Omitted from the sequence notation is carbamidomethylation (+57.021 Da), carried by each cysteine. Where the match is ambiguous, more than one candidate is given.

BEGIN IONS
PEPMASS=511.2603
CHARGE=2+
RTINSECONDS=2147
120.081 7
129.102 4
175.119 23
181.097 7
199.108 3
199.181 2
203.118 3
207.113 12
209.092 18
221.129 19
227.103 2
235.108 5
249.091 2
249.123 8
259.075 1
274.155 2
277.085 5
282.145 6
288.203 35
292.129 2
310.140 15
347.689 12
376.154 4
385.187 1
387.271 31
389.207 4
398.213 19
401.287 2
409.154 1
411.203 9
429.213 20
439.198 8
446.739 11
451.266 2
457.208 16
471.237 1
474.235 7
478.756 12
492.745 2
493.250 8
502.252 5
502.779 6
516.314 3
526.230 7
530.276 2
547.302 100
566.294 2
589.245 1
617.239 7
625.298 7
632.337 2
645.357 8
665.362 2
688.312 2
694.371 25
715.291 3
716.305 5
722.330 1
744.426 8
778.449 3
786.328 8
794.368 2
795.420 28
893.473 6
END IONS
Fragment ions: y1 +R = 175.12, y2 +L = 288.20, y3 +V = 387.27, y4 +C = 547.30, y4^2 = 274.16, y5 +F = 694.37, y5^2 = 347.69, y6 +T = 795.42, y6^2 = 398.21, y7^2 +P = 446.74, b2 +EP = 227.10, y4-NH3 = 530.28, y6-H2O^2 = 389.21, b2-H2O = 209.09, b3-H2O = 310.14, b4-H2O = 457.21, b5-H2O = 617.24, b6-H2O = 716.31, a2 = 199.11, parent-H2O^2 = 502.25, int(TF-CO) = 221.13, int(TF) = 249.12, int(TFC) = 409.15, immonium F = 120.08
Sequence: EPTFCVLR (99%)
Modifications: only the fixed ones | Monoisotopic mass: 1020.5063 Da | Mass error: -0.2 ppm | Share of listed intensity explained: 67% | Bonds covered: 7 of 7 | Neutral mass: 1020.506 Da

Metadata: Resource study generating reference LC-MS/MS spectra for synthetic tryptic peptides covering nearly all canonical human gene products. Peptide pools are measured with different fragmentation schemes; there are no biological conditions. Recorded for this sample: run type: standard. Peptides were fragmented with HCD. The peptides are synthetic standards.